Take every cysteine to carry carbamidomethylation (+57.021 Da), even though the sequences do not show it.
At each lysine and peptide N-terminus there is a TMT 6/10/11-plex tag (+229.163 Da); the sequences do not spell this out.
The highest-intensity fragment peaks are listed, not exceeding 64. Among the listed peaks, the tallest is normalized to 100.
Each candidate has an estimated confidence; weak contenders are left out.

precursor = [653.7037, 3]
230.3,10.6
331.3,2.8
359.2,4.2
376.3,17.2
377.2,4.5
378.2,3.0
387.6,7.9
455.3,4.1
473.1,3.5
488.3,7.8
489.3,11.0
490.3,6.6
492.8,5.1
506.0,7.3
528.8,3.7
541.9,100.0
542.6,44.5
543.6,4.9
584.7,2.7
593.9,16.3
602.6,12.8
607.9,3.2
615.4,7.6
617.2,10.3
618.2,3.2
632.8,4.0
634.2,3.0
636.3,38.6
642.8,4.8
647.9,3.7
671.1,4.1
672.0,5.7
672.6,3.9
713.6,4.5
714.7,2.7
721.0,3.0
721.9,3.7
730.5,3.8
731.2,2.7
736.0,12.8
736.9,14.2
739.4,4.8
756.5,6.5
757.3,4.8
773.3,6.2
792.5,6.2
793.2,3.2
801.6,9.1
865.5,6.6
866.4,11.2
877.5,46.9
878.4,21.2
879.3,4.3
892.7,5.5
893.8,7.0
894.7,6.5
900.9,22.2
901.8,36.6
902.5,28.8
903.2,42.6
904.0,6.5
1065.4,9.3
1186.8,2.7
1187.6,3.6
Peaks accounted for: 376.3 (y1 +K); 489.3 (y2 +L); 602.6 (y3 +L); 730.5 (y4 +Q); 877.5 (y5 +F); 1186.8 (y8 +PPD); 593.9 (y8 2+); 672.0 (y9 2+ +R); 488.3 (b2 +EE); 617.2 (b3 +E); 773.3 (b4 +R); 541.9 (b7 2+ +PPD); 615.4 (b8 2+ +F); 736.0 (b10 2+ +QL); 331.3 (a1); 377.2 (y1 13C); 618.2 (b3 13C); 878.4 (y5 13C)
Candidate: EEERPPDFQLLK
ID confidence: confident, 99%
Mods: only the fixed ones | Formula: C83[13C]8H145N19[15N]2O26 | Monoisotopic mass: 1958.0879 Da | Share of listed intensity explained: 41% | Backbone bonds with an ion: 8 of 11 | Protein: Putative RNA polymerase II subunit B1 CTD phosphatase Rpap2 (Rpap2, Q8VC34) | Organism: Mus musculus

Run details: Organisms in this study: Homo sapiens and Mus musculus. Sample details: material: sorted blood reticulocytes; method: TMT multiplexed, SPS-MS3 with FAIMS; fraction: BPRP fraction 12. Digestion: trypsin. Fragmentation used: CID. Expect fragment mass errors of up to 0.5 m/z.